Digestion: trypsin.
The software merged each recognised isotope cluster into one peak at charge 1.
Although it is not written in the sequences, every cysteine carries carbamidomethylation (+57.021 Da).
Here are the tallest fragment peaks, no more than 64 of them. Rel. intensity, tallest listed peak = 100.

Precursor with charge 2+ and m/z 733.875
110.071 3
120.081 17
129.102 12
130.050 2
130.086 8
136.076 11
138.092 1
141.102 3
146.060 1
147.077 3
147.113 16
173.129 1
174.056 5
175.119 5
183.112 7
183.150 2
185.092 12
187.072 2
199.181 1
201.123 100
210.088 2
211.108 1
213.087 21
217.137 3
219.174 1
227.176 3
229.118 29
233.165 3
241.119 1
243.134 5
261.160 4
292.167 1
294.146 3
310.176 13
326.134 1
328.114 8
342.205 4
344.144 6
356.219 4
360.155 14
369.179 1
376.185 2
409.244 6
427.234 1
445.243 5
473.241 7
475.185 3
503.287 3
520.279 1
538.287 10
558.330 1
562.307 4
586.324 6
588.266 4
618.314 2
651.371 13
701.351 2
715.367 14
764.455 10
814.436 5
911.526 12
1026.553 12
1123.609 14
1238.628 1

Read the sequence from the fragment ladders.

The 2+ precursor at m/z 733.875 corresponds to a neutral mass of 1465.735 Da.

y series, reading in from the C-terminus, initial value water plus a proton (19.018):
y1 147.113: +128.095 = K
y2 310.176: +163.063 = Y
y3 409.244: +99.068 = V
y4 538.287: +129.043 = E
y5 651.371: +113.084 = L/I
y6 764.455: +113.084 = L/I
y7 911.526: +147.071 = F
y8 1026.553: +115.027 = D
y9 1123.609: +97.056 = P
y10 1238.628: +115.019 = D
Spacing between the final y ion and MH+: 228.11 = possibly D + L/I, or E + V

With a proton (1.007) as the starting point, the b ladder from the N-terminus reads:
b2 229.118: +228.111 = possibly D + L/I, or E + V, or M + P
b3 344.144: +115.026 = D

Combined: <gap 228.111>DPDFLLEVYK. These steps give only the mass of each gap. Mass does not tell L from I, so L stands for either.

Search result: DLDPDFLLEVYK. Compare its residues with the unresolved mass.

DL accounts for the 228.111 gap (calc. 228.111).
Its calculated mass is 1465.734 Da, and the precursor gives 1465.735.

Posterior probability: 99%
Peak labels:
- immonium F, 120.081
- y1-H2O, 129.102
- y1-NH3, 130.086
- immonium Y, 136.076
- y1, 147.113
- int DP-CO, 185.092
- int LL-CO, 199.181
- a2, 201.123
- b2-H2O, 211.108
- int DP, 213.087
- int LL, 227.176
- b2, 229.118
- int FL-CO, 233.165
- int LE, 243.134
- int FL, 261.160
- y2-H2O, 292.167
- y2, 310.176
- b3-H2O, 326.134
- int DPD, 328.114
- int LEV, 342.205
- b3, 344.144
- int LLE, 356.219
- int PDF, 360.155
- int DFL, 376.185
- y3, 409.244
- int PDFL, 473.241
- int DPDF, 475.185
- int FLLE, 503.287
- y4-H2O, 520.279
- y4, 538.287
- y9 2+, 562.307
- int PDFLL, 586.324
- y5, 651.371
- int PDFLLE, 715.367
- y6, 764.455
- y7, 911.526
- y8, 1026.553
- y9, 1123.609
- y10, 1238.628